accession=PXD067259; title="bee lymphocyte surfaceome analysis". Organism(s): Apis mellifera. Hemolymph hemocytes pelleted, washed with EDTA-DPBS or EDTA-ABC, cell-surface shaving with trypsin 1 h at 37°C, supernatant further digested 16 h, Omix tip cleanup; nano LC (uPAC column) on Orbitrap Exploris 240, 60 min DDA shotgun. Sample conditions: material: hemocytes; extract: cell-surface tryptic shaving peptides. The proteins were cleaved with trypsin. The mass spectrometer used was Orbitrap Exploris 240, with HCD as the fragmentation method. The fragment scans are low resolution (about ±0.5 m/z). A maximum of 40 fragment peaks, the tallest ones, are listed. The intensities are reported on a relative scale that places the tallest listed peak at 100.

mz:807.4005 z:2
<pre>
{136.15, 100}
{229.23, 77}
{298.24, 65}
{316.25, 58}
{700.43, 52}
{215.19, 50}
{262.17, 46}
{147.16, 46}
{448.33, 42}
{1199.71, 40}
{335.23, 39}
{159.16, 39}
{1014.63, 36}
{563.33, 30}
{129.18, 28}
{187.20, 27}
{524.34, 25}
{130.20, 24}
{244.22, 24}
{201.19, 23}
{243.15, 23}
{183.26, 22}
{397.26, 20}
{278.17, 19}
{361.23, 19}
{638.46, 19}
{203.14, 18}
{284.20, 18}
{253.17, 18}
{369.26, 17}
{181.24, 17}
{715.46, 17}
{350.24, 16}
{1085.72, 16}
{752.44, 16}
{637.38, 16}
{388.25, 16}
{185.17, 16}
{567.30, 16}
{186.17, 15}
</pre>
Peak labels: 229.23 b2; 298.24 b3-H2O; 316.25 b3; 700.43 y6; 147.16 y1; 448.33 y4; 1199.71 y11; 335.23 y3; 1014.63 y9; 563.33 y5; 129.18 y1-H2O; 201.19 a2; 397.26 b4-H2O; 278.17 y2; 1085.72 y10
Sequence: IDSVNASNIHDIGMK (high)
Chemical formula: C67H112N20O24S
Precursor error: -0.9 ppm
Explained intensity: 48%
Bond coverage: 11 of 14
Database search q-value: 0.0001
Organism: Apis mellifera
Order not fixed by the main ion series: I1-D2, S7-I9